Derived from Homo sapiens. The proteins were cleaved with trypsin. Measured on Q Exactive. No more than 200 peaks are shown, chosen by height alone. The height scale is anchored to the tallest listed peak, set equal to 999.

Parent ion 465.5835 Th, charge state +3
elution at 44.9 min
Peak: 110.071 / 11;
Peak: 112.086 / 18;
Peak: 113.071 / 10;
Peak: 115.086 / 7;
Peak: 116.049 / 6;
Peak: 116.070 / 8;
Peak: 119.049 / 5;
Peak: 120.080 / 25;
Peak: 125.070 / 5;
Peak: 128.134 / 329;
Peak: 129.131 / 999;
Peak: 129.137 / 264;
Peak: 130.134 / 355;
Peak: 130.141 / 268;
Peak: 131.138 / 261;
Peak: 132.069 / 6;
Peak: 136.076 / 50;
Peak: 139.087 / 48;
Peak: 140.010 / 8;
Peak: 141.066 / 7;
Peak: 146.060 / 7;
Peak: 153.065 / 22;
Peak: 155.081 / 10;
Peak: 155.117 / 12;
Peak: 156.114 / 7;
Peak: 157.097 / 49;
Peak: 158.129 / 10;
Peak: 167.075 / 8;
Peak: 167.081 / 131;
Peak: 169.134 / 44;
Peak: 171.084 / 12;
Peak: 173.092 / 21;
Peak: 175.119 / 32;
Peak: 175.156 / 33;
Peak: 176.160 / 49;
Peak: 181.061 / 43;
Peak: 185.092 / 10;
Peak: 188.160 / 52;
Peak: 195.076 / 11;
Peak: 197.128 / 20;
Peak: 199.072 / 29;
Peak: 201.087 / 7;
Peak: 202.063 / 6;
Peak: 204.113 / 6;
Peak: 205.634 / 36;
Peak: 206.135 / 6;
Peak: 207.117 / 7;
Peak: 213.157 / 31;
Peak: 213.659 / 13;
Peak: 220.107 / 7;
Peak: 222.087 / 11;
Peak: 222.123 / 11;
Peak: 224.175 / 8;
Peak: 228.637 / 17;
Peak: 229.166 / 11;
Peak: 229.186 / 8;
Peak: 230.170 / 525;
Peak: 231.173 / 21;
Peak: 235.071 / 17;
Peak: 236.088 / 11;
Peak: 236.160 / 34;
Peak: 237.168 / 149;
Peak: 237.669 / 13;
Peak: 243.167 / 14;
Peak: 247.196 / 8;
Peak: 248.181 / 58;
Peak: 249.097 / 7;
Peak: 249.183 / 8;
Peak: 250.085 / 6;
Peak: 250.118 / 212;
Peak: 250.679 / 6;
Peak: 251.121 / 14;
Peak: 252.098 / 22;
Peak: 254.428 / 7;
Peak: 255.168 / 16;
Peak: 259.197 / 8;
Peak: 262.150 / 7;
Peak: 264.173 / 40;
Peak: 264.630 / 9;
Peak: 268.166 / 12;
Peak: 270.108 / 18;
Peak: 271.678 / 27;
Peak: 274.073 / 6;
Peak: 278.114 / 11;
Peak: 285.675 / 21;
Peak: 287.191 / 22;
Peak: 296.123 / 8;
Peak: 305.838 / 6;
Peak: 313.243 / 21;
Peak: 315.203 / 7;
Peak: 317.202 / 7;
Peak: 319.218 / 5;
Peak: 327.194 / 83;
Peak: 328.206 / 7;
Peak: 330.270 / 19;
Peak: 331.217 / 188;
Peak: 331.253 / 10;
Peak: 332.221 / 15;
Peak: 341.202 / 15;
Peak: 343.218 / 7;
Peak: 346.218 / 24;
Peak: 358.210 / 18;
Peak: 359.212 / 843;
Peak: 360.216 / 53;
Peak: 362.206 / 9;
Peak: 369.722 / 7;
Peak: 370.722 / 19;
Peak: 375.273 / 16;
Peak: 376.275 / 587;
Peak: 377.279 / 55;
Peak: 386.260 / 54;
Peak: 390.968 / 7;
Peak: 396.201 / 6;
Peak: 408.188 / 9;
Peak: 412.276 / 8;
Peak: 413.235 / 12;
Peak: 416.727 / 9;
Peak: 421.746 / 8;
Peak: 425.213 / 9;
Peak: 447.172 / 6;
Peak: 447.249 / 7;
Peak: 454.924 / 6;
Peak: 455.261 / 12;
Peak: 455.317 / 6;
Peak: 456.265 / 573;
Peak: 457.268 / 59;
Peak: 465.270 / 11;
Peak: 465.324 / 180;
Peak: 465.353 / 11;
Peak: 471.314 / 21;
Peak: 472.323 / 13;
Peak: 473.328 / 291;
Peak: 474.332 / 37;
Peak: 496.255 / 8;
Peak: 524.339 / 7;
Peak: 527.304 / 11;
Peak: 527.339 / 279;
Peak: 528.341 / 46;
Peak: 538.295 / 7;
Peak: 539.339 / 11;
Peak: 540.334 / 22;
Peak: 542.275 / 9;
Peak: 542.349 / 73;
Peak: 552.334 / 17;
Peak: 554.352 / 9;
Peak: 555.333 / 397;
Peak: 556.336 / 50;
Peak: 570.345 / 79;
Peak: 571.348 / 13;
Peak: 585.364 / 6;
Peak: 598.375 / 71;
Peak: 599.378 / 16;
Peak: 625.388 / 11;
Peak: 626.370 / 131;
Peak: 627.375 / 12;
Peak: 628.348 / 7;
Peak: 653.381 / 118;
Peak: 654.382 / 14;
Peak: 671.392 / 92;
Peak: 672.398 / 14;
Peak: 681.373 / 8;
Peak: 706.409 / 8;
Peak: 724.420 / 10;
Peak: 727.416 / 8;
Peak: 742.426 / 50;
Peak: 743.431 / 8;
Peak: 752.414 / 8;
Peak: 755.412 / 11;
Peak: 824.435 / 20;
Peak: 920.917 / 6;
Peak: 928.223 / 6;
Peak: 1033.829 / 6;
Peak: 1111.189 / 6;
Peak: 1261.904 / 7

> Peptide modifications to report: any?
Yes. Modification list: a TMT 6/10/11-plex tag on the N-terminus, phosphorylation on S6 and a TMT 6/10/11-plex tag on K8.

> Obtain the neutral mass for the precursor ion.
It comes to 1393.729 Da, via (m/z − 1.00728) × 3.

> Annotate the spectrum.
129.13: reporter ion; 359.21: b1; 376.28: y1; 456.27: b2; 230.17: whole tag; 555.33: b3; 130.13: reporter ion; 128.13: reporter ion; 473.33: y2; 527.34: a3; 130.14: reporter ion; 129.14: reporter ion; 131.14: reporter ion; 331.22: a1; 237.17: y2++; 626.37: b4; 671.39: y4-H3PO4; 542.35: y3-H3PO4; 598.38: a4; 457.27: b2 13C; 377.28: y1 13C; 360.22: b1 13C; 556.34: b3 13C; 742.43: y5-H3PO4; 528.34: a3 13C; 169.13: internal-PV-CO; 474.33: y2 13C; 271.68: y3-H3PO4++; 231.17: whole tag 13C; 173.09: internal-AE-CO; 824.44: b6-H3PO4; 197.13: internal-PV; 599.38: a4 13C; 332.22: a1 13C; 672.40: y4-H3PO4 13C; 237.67: y2++ 13C; 627.38: b4 13C; 268.17: internal-PVA; 755.41: b5; 727.42: a5; 743.43: y5-H3PO4 13C; 201.09: internal-AE; 455.32: y2-H2O

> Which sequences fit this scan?
1. (tmt)-EPVAES(ph)PK(tmt), confident

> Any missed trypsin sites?
No missed cleavages.

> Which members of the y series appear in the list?
y1 and y2.